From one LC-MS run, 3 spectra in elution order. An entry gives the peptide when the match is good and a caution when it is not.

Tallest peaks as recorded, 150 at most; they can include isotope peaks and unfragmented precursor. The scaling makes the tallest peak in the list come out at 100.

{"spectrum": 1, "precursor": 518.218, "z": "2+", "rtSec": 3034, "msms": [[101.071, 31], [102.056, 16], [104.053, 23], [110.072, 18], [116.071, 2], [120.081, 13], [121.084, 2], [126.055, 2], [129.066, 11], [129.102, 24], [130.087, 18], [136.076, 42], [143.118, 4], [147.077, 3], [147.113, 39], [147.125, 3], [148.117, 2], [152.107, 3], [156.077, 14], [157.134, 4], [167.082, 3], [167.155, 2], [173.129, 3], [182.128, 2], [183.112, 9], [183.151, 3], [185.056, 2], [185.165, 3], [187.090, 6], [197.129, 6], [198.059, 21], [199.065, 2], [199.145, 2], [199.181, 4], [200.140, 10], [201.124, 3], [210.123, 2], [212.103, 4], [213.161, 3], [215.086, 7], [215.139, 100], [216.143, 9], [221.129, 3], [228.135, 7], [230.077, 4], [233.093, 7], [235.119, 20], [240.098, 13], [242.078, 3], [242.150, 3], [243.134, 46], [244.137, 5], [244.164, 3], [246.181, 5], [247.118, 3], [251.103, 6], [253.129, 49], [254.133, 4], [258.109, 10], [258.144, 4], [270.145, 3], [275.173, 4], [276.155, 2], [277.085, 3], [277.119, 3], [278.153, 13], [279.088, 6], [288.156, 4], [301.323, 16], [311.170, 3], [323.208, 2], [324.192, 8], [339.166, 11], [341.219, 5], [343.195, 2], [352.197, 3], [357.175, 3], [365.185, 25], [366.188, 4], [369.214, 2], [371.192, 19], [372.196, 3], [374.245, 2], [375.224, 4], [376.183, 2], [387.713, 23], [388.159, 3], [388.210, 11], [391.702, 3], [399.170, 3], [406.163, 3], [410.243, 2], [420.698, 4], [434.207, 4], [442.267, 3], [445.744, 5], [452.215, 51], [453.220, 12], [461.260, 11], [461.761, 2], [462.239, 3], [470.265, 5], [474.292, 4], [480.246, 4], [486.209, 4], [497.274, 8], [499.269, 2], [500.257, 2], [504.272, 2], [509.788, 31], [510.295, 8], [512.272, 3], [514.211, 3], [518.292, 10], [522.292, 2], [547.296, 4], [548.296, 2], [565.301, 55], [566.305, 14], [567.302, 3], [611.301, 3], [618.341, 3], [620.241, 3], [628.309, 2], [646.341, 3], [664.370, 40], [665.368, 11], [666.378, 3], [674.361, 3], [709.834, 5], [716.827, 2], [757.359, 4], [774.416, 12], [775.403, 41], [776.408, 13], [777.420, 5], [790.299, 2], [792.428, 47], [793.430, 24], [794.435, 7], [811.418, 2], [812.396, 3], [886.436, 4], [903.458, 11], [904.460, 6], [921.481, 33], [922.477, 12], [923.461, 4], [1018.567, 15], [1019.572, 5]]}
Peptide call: unknown

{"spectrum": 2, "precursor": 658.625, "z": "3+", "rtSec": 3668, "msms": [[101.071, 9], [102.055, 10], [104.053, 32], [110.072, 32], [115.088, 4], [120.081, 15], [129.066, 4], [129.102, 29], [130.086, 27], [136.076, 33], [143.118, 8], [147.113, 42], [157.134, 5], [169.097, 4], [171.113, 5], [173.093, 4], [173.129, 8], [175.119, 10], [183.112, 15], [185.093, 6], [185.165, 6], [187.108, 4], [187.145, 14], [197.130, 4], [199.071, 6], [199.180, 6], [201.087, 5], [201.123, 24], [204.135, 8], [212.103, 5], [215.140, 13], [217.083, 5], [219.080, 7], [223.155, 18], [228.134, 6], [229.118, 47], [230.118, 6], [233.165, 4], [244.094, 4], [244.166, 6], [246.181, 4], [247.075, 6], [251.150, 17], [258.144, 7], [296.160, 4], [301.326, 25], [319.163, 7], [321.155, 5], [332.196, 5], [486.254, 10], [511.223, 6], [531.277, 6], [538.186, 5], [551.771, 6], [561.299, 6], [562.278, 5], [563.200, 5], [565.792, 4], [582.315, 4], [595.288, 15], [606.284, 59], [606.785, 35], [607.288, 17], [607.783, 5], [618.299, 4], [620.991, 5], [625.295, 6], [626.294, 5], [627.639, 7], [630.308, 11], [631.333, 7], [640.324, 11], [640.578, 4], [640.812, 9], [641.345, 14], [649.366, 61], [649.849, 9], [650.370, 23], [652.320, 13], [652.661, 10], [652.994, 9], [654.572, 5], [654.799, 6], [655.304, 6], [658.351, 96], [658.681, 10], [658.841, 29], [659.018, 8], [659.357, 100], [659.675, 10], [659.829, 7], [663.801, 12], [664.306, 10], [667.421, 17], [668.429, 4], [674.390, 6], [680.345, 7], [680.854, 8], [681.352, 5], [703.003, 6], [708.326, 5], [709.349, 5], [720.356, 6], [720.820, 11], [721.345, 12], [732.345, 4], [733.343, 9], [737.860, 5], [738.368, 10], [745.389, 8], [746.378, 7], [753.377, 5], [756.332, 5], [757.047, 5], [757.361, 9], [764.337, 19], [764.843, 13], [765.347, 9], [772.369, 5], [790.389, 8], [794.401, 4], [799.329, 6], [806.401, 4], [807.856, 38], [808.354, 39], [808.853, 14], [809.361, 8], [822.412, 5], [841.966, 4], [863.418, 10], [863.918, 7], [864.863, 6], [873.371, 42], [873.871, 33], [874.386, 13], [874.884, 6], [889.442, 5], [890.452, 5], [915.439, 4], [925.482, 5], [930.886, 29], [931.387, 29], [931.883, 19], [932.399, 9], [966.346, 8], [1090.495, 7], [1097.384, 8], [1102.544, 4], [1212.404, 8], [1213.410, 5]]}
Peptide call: IDMSSNN(deam)GCMRDPTLYR
ID confidence: good
Modifications: deamidation on N7
Molecular formula: C79H128N24O29S3
Backbone bonds with an ion: 9 of 16
Source protein: Bifunctional glutamate/proline--tRNA ligase (Eprs1, Q8CGC7)
Order not fixed by the main ion series: G8-D12, P13-Y16
Labelled peaks:
- 104.053: Imm-M
- 136.076: Imm-Y
- 175.119: y1
- 201.123: a2
- 229.118: b2
- 321.155: y2-NH3
- 606.284: y10++
- 606.785: y10++ isotope
- 607.288: y10++ 2nd isotope
- 649.366: y5
- 650.370: y5 isotope
- 654.799: y11-H2O++
- 655.304: y11-H2O++ isotope
- 663.801: y11++
- 664.306: y11++ isotope
- 720.820: y12++
- 746.378: y6-H2O
- 764.337: y13++
- 764.843: y13++ isotope
- 765.347: y13++ 2nd isotope
- 807.856: y14++
- 808.354: y14++ isotope
- 808.853: y14++ 2nd isotope
- 809.361: y14++ 3rd isotope
- 864.863: y15-NH3++
- 873.371: y15++
- 873.871: y15++ isotope
- 930.886: y16++
- 931.387: y16++ isotope
- 931.883: y16++ 2nd isotope

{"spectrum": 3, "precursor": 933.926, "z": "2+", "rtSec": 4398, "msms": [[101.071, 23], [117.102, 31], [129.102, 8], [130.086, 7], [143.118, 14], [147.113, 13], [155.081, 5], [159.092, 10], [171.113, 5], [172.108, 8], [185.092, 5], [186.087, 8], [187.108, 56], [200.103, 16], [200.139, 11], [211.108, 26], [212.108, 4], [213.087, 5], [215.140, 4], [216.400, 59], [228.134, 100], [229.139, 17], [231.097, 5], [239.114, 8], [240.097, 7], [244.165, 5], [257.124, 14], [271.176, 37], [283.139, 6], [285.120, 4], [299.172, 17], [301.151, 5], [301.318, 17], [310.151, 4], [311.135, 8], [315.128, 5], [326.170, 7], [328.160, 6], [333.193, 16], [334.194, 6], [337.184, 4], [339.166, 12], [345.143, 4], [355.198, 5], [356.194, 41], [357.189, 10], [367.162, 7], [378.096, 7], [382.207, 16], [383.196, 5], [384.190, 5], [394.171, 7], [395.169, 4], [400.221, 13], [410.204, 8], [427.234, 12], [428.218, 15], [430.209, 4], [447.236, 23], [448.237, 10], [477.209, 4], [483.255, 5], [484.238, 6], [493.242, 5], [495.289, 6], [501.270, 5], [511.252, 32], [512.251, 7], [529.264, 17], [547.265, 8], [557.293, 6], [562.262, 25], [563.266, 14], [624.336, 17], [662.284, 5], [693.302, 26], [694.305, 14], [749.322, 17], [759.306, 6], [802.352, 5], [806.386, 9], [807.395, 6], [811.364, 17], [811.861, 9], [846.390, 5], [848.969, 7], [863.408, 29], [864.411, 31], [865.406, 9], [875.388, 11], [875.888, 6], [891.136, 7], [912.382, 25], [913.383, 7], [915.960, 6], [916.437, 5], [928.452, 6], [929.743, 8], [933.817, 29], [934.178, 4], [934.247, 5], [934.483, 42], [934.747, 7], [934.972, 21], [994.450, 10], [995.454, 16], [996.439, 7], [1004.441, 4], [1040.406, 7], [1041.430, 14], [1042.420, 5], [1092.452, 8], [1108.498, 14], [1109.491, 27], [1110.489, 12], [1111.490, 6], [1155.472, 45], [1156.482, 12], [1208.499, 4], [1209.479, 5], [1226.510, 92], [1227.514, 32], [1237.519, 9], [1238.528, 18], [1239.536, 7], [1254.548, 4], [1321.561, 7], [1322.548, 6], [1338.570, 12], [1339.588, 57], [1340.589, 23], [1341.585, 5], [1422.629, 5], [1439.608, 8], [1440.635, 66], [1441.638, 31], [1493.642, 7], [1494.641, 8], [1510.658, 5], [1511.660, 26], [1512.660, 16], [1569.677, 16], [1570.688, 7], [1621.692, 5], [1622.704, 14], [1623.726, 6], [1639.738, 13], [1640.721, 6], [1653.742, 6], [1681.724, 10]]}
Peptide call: VQQATTEN(deam)MGLMDNWK
ID confidence: good
Modifications: deamidation on N8
Molecular formula: C78H123N21O28S2
Backbone bonds with an ion: 14 of 15
Order not fixed by the main ion series: V1-Q2
Labelled peaks:
- 101.071: Imm-Q
- 129.102: y1-H2O
- 130.086: y1-NH3
- 143.118: int. GL-CO
- 147.113: y1
- 159.092: Imm-W
- 171.113: int. GL
- 172.108: int. QA-CO
- 200.103: int. QA
- 200.139: a2
- 211.108: b2-NH3
- 213.087: int. TE-H2O
- 228.134: b2
- 229.139: b2 isotope
- 231.097: int. TE
- 257.124: int. QQ
- 283.139: int. QAT-H2O
- 301.151: int. QAT
- 328.160: int. QQA
- 333.193: y2
- 334.194: y2 isotope
- 339.166: b3-NH3
- 356.194: b3
- 410.204: b4-NH3
- 427.234: b4
- 430.209: y3-NH3
- 447.236: y3
- 448.237: y3 isotope
- 511.252: b5-NH3
- 512.251: b5-NH3 isotope
- 562.262: y4
- 563.266: y4 isotope
- 693.302: y5
- 694.305: y5 isotope
- 806.386: y6
- 807.395: y6 isotope
- 811.364: y14-H2O++
- 811.861: y14-H2O++ isotope
- 846.390: y7-NH3
- 863.408: y7
- 864.411: y7 isotope
- 875.388: y15-H2O++
- 875.888: y15-H2O++ isotope
- 994.450: y8
- 1004.441: b9
- 1092.452: y9-NH3
- 1109.491: y9
- 1110.489: y9 isotope
- 1111.490: y9 2nd isotope
- 1238.528: y10
- 1239.536: y10 isotope
- 1321.561: y11-H2O
- 1322.548: y11-NH3
- 1339.588: y11
- 1340.589: y11 isotope
- 1341.585: y11 2nd isotope
- 1422.629: y12-H2O
- 1440.635: y12
- 1441.638: y12 isotope
- 1493.642: y13-H2O
- 1494.641: y13-NH3
- 1511.660: y13
- 1512.660: y13 isotope
- 1621.692: y14-H2O
- 1622.704: y14-NH3
- 1639.738: y14

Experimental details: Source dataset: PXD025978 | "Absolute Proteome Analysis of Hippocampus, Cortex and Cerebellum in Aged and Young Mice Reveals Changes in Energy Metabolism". The material is from Mus musculus. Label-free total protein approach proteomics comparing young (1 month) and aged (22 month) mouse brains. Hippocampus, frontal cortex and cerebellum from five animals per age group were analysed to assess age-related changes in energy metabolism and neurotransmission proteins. The peptides result from digestion with trypsin. Mass spectrometer: Q Exactive HF. Fragmentation method: HCD.